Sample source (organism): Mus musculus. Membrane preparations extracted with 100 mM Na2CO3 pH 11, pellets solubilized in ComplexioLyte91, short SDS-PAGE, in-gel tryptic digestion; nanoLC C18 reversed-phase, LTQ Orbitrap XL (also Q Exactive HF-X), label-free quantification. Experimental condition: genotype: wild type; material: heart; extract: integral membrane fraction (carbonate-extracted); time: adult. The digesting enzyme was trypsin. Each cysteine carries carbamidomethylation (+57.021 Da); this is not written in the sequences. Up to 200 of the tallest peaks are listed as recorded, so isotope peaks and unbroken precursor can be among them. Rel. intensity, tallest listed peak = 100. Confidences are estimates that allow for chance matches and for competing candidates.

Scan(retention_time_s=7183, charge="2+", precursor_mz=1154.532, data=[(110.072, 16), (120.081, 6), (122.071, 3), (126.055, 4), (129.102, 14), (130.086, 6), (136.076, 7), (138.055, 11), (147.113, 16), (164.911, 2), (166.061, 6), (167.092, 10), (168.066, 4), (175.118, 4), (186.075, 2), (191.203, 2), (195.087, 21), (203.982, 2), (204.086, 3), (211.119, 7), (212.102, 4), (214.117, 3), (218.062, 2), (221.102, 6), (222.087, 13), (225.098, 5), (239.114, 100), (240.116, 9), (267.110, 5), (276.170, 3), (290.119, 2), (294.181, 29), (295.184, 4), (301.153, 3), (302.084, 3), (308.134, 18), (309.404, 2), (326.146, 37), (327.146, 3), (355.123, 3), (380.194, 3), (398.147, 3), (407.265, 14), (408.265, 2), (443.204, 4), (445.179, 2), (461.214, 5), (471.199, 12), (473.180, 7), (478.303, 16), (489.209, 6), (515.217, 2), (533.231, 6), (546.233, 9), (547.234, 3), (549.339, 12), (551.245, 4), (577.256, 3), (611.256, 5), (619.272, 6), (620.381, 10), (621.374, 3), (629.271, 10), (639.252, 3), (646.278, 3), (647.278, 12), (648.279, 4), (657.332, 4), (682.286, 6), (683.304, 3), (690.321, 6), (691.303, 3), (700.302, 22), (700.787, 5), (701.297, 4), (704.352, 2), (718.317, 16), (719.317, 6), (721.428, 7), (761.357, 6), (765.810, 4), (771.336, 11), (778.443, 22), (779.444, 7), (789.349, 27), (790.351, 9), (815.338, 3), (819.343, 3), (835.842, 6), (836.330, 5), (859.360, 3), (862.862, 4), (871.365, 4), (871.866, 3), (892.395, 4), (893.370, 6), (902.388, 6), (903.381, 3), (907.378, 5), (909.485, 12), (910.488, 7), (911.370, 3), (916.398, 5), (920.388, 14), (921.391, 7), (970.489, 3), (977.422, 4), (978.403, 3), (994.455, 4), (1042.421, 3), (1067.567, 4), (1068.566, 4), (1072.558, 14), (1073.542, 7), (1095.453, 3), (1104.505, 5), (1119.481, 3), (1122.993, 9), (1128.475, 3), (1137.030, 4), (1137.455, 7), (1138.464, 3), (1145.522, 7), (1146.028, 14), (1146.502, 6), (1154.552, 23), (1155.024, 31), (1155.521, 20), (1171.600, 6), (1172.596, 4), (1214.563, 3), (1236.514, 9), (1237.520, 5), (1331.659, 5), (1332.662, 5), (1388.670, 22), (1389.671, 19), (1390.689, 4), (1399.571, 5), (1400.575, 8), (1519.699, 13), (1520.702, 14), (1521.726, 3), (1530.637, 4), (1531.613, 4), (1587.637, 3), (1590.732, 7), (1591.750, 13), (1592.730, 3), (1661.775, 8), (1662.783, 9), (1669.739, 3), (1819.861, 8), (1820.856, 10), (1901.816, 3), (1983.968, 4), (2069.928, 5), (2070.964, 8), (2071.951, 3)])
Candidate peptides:
1. THSYGTAAMGCVYMGTAAALFK [very strong]
Formula: C101H154N26O30S3; Calculated mass: 2307.0486 Da; Intensity explained: 68%; Bonds covered: 20 of 21; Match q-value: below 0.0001; Protein match: NADH dehydrogenase [ubiquinone] 1 alpha subcomplex subunit 11 (Ndufa11, Q9D8B4); Species: Mus musculus; Measured neutral mass: 2307.049 Da; Stretches of unproven order: T1-H2
Peak annotations: 110.072 -> Imm-H | 120.081 -> Imm-F | 129.102 -> y1-H2O | 130.086 -> y1-NH3 | 136.076 -> Imm-Y | 147.113 -> y1 | 211.119 -> a2 | 214.117 -> int. AAA | 221.102 -> b2-H2O | 225.098 -> int. HS | 239.114 -> b2 | 240.116 -> b2 13C | 276.170 -> y2-H2O | 290.119 -> int. MGT | 294.181 -> y2 | 295.184 -> y2 13C | 301.153 -> int. GTAA | 308.134 -> b3-H2O | 326.146 -> b3 | 327.146 -> b3 13C | 407.265 -> y3 | 408.265 -> y3 13C | 445.179 -> int. HSYG | 461.214 -> a4 | 471.199 -> b4-H2O | 478.303 -> y4 | 489.209 -> b4 | 546.233 -> b5 | 547.234 -> b5 13C | 549.339 -> y5 | 620.381 -> y6 | 629.271 -> b6-H2O | 647.278 -> b6 | 648.279 -> b6 13C | 657.332 -> y12-H2O²⁺ | 690.321 -> a7 | 700.302 -> b13²⁺ | 718.317 -> b7 | 719.317 -> b7 13C | 721.428 -> y7 | 761.357 -> a8 | 765.810 -> b14²⁺ | 771.336 -> b8-H2O | 778.443 -> y8 | 779.444 -> y8 13C | 789.349 -> b8 | 790.351 -> b8 13C | 835.842 -> b16-H2O²⁺ | 871.365 -> b17-H2O²⁺ | 871.866 -> b17-H2O²⁺ 13C | 892.395 -> a9 | 902.388 -> b9-H2O | 909.485 -> y9 | 910.488 -> y9 13C | 920.388 -> b9 | 921.391 -> b9 13C | 977.422 -> b10 | 1072.558 -> y10 | 1137.455 -> b11 | 1138.464 -> b11 13C | 1145.522 -> precursor-H2O²⁺ | 1146.028 -> precursor-NH3²⁺ | 1171.600 -> y11 | 1172.596 -> y11 13C | 1236.514 -> b12 | 1237.520 -> b12 13C | 1331.659 -> y12 | 1332.662 -> y12 13C | 1388.670 -> y13 | 1389.671 -> y13 13C | 1399.571 -> b13 | 1400.575 -> b13 13C | 1519.699 -> y14 | 1520.702 -> y14 13C | 1530.637 -> b14 | 1587.637 -> b15 | 1590.732 -> y15 | 1661.775 -> y16 | 1662.783 -> y16 13C | 1819.861 -> y18 | 1820.856 -> y18 13C | 1901.816 -> b19 | 2069.928 -> y20